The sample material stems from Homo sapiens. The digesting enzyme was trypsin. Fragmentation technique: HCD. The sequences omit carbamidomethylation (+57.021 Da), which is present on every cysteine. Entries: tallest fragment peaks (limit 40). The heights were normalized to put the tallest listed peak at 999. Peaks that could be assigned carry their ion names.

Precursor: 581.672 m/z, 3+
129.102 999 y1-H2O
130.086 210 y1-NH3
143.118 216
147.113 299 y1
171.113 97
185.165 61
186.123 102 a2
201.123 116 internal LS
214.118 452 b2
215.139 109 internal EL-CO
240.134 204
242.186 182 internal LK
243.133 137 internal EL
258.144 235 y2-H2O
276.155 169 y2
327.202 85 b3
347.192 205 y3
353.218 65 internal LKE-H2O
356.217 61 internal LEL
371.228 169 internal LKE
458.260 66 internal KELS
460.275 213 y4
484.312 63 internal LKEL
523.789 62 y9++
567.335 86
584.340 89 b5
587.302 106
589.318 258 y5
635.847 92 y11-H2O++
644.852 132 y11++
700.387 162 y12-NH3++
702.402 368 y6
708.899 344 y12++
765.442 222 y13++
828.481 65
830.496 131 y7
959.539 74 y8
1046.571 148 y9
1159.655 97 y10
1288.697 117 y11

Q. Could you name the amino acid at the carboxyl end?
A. Lysine [K].

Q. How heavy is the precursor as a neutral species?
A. Using (m/z − 1.00728) × 3, the mass is 1741.994 Da.

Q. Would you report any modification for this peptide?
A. Yes, modified as follows: carbamylation on the N-terminus.

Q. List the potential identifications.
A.
#1 (+43.01)-AVLKELSEKLELAEK | almost certain

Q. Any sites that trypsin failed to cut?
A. The sequence shows 2: after K4 and K9.